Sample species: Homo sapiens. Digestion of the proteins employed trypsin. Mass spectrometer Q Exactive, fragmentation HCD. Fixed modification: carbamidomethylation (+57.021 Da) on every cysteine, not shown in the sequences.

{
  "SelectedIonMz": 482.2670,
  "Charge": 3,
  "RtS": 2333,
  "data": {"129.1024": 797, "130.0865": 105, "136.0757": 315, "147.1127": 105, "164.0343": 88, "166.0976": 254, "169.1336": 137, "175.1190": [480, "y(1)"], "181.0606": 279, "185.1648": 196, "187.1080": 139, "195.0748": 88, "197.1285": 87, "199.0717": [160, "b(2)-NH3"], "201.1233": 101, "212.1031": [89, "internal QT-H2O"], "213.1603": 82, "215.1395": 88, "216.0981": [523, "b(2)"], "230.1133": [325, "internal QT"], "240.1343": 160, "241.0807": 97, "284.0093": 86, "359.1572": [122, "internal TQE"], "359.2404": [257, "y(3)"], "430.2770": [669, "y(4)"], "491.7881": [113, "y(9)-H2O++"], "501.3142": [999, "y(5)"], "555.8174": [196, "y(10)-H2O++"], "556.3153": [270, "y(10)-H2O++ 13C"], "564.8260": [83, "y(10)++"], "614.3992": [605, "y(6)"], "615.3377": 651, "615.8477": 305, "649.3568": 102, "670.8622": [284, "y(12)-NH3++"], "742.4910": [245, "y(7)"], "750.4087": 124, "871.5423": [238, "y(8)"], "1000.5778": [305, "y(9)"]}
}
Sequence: SQTQEEKLAAALR
ID confidence: confident, 99%
Chemical formula: C60H105N19O22; Calculated monoisotopic mass: 1443.7682 Da; Share of listed intensity explained: 58%; Measured neutral mass: 1443.779 Da